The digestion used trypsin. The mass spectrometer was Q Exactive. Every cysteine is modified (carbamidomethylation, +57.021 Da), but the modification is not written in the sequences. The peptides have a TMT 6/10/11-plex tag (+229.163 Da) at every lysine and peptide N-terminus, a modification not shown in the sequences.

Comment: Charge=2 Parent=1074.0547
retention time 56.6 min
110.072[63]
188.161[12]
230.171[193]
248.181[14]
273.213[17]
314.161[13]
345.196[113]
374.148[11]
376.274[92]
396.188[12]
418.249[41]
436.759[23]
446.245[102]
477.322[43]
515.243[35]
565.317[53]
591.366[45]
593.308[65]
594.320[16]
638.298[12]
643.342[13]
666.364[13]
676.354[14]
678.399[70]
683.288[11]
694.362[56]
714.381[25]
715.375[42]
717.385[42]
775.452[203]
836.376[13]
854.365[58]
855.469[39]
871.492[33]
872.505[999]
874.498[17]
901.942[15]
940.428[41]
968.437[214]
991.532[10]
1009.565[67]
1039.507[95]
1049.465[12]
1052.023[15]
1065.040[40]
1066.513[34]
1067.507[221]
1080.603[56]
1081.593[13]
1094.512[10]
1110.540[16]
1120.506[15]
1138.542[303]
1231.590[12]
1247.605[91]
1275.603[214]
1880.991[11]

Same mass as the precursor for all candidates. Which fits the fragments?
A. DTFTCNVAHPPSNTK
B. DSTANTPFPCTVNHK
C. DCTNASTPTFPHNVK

Result: A, DTFTCNVAHPPSNTK. Matched b and y ions stand at 17 for A, 4 for B and 3 for C.

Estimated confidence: secure, 99%
What each peak is:
mz,ion
872.505,y6
1138.542,b8
1067.507,b7
968.437,b6
1275.603,b9
775.452,y5
230.171,intact tag
345.196,b1
446.245,b2
1039.507,a7
376.274,y1
1247.605,a9
678.399,y4
1009.565,y7
593.308,b3
110.072,imm. H
1080.603,y8
694.362,b4
565.317,a3
591.366,y3
477.322,y2
418.249,a2
1065.040,precursor-H2O²⁺
855.469,y6-NH3
1110.540,a8
676.354,b4-H2O
666.364,a4
836.376,b5-H2O
638.298,b9²⁺
396.188,internal PPSN
374.148,internal CNV